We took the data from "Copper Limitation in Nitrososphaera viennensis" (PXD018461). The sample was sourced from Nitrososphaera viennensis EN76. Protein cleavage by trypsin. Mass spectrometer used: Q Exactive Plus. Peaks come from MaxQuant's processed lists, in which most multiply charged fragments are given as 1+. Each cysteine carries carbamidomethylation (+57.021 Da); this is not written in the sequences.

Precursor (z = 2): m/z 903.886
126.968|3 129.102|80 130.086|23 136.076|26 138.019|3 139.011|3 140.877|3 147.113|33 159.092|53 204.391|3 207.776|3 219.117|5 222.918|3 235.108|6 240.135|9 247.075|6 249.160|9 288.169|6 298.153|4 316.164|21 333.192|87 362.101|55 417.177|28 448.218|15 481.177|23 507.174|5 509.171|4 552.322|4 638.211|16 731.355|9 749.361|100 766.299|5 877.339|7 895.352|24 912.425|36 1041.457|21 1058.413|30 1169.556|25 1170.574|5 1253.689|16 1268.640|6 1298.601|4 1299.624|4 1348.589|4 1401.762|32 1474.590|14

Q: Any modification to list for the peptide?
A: Modifications to report: none.

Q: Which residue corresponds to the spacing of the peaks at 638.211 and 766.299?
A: That is a gap of 128.088, so it matches lysine (K) (residue mass 128.095).

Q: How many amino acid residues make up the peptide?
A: 14 residues in total.

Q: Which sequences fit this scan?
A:
1) MDDFEKEYPGFDWK	very strong

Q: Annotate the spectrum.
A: 147.113: y1 | 333.192: y2 | 448.218: y3 | 749.361: y6 | 912.425: y7 | 1041.457: y8 | 1169.556: y9 | 1298.601: y10 | 247.075: b2 | 362.101: b3 | 509.171: b4 | 638.211: b5 | 766.299: b6 | 895.352: b7 | 1058.413: b8 | 1474.590: b12 | 129.102: y1-H2O | 130.086: y1-NH3 | 316.164: y2-NH3 | 731.355: y6-H2O | 877.339: b7-H2O | 481.177: a4 | 417.177: int. PGFD | 507.174: int. DDFE | 136.076: immonium Y | 159.092: immonium W

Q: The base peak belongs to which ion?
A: You are looking at y6 at m/z 749.361, which corresponds to the last 6 residues (PGFDWK), charge 1+.

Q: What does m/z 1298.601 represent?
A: m/z 1298.601 represents y10, namely the last 10 residues (EKEYPGFDWK), charge 1+.